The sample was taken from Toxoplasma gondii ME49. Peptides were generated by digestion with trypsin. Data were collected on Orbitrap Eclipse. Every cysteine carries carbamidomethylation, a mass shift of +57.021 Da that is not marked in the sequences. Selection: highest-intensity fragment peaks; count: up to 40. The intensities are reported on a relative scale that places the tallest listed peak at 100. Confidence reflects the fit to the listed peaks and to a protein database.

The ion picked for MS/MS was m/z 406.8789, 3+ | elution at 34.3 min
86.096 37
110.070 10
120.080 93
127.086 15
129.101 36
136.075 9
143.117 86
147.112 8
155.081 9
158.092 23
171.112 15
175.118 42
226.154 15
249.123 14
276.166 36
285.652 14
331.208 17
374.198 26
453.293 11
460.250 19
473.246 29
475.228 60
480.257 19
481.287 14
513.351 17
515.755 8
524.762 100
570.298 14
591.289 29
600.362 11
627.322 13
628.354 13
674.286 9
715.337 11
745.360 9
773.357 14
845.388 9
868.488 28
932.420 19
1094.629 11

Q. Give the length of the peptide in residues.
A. The peptide is 10 residues long.

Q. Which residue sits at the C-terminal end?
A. Arginine, i.e. R.

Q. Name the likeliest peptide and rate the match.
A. GLVSDRWETR - 0.99

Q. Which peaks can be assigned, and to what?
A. 175.118: y_1 | 276.166: y_2 | 591.289: y_4 | 374.198: y_5++ | 475.228: y_7++ | 524.762: y_8++ | 171.112: b_2 | 158.092: y_1-NH3 | 845.388: y_6-NH3 | 932.420: y_7-NH3 | 515.755: y_8-H2O++ | 143.117: a_2 | 86.096: L/I immonium